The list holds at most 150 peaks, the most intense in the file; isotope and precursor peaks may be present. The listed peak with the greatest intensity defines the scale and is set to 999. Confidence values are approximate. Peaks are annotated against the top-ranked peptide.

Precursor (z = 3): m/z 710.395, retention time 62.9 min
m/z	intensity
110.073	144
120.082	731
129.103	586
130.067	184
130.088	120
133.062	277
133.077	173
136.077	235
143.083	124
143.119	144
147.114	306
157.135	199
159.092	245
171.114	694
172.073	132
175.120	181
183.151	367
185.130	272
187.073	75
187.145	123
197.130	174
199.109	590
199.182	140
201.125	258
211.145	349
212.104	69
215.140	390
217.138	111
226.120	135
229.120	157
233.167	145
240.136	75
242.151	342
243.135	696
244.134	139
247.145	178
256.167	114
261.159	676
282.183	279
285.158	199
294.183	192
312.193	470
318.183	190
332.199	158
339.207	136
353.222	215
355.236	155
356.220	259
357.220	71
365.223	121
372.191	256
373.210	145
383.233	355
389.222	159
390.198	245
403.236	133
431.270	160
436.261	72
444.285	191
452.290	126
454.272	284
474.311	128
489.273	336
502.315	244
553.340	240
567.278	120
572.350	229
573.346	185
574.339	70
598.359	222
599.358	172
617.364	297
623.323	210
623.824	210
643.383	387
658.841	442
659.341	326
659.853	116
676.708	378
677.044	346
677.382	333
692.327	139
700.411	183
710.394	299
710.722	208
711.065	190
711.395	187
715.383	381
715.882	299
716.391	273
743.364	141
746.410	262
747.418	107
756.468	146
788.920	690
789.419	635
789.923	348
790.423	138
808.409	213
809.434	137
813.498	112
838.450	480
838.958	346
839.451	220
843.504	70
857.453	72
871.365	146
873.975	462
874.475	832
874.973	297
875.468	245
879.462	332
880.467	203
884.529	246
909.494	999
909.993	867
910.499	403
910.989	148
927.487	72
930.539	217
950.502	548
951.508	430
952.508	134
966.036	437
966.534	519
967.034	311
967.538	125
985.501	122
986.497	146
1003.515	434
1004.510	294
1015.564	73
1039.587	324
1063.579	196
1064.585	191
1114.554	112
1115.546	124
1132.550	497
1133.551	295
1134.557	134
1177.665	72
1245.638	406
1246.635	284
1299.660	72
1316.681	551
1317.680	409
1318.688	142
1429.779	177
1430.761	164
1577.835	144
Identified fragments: 147.114 = y1 +K | 261.159 = y2 +N | 390.198 = y3 +E | 489.273 = y4 +V | 617.364 = y5 +K | 746.410 = y6 +E | 874.475 = y7 +Q | 1003.515 = y8 +E | 1132.550 = y9 +E | 1245.638 = y10 +L | 623.323 = y10 2+ | 1316.681 = y11 +A | 658.841 = y11 2+ | 1429.779 = y12 +L | 715.383 = y12 2+ | 788.920 = y13 2+ +F | 838.450 = y14 2+ +V | 873.975 = y15 2+ +A | 909.494 = y16 2+ +A | 383.233 = b3 +(+42.01)-LRA | 454.272 = b4 +A | 553.340 = b5 +V | 700.411 = b6 +F | 813.498 = b7 +L | 884.529 = b8 +A | 129.103 = y1-H2O | 130.088 = y1-NH3 | 244.134 = y2-NH3 | 372.191 = y3-H2O | 857.453 = y7-NH3 | 985.501 = y8-H2O | 986.497 = y8-NH3 | 1114.554 = y9-H2O | 1115.546 = y9-NH3 | 1299.660 = y11-NH3 | 365.223 = b3-H2O | 436.261 = b4-H2O | 710.394 = parent 3+ | 143.083 = internal AA | 143.119 = internal AV-CO | 157.135 = internal LA-CO | 171.114 = internal AV | 185.130 = internal LA | 201.125 = internal VE-CO | 215.140 = internal LE-CO | 229.120 = internal VE | 242.151 = internal AAV | 243.135 = internal LE | 247.145 = internal VF | 318.183 = internal AVF | 332.199 = internal FLA | 389.222 = internal AAVF | 431.270 = internal AVFL | 120.082 = F immonium | 623.824 = y10 2+ isotope | 659.341 = y11 2+ isotope | 710.722 = parent 3+ isotope | 715.882 = y12 2+ isotope | 747.418 = y6 isotope | 789.419 = y13 2+ isotope | 789.923 = y13 2+ 2nd isotope | 790.423 = y13 2+ 3rd isotope | 838.958 = y14 2+ isotope | 909.993 = y16 2+ isotope | 910.499 = y16 2+ 2nd isotope | 1004.510 = y8 isotope | 1133.551 = y9 isotope | 1134.557 = y9 2nd isotope | 1246.635 = y10 isotope | 1317.680 = y11 isotope | 1318.688 = y11 2nd isotope
Call: (+42.01)-LRAAVFLALEEQEKVENK, 99%
Elemental formula: C95H157N25O30
Calculated mass: 2128.1528 Da
Explained intensity: 58%
Protein: Centrosomal protein 43 (CEP43, O95684)
Residues: 37-54
Organism: Homo sapiens
Measured neutral mass: 2128.163 Da

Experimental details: Species sampled: Homo sapiens. Frag. method: HCD.